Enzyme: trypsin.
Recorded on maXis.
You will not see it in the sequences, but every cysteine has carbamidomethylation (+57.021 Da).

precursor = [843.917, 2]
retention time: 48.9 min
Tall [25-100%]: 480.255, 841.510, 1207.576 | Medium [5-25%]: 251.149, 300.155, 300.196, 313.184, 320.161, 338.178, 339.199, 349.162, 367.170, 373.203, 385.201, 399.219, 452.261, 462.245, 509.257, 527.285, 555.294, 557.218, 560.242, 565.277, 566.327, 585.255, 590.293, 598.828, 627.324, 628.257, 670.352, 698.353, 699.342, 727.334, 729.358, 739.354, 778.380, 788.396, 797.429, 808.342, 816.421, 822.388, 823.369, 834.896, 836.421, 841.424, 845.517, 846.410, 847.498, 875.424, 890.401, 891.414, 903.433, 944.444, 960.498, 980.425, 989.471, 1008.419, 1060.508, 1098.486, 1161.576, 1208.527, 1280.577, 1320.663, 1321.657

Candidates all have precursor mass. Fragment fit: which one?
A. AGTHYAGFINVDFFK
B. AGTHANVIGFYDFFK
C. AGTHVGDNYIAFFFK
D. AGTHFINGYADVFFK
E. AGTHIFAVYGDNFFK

Answer: E

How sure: 0.99
Interpreted peaks: 480.26 b5; 1207.58 y10; 367.17 b4; 797.43 b8; 989.47 y8; 452.26 a5; 729.36 y12++; 1060.51 y9; 627.32 b6; 727.33 y6; 960.50 b9; 890.40 y7; 555.29 y4; 509.26 b10++; 698.35 b7; 320.16 int(VYG); 349.16 b4-H2O; 1320.66 y11; 399.22 b8++; 462.25 b5-H2O